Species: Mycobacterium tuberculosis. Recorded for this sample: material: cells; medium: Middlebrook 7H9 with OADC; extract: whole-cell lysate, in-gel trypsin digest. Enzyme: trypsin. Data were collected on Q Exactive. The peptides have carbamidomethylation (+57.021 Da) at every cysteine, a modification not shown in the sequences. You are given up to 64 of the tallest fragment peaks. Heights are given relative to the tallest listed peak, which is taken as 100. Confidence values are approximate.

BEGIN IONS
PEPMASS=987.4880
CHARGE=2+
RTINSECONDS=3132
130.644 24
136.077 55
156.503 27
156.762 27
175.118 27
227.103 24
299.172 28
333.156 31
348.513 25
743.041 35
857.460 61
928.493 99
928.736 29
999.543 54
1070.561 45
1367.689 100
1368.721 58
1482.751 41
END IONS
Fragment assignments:
y1 175.12
y10 857.46
y11 928.49
y12 999.54
y13 1070.56
y16 1367.69
y17 1482.75
int(PE) 227.10
int(AVAG) 299.17
imm. Y 136.08
Best candidate: GGTYLDPEAAAAGAAAVAGQGR
Confidence: probable
Not ruled out: n/a
Mods: none; Elemental formula: C83H132N26O30; Monoisotopic mass: 1972.9603 Da; Protein match: 2,3-bisphosphoglycerate-dependent phosphoglycerate mutase (gpmA, P9WIC9); Species: Mycobacterium tuberculosis; Precursor neutral mass: 1972.961 Da; Residues whose order the peaks leave open: G1-L5, P7-A9, G13-G21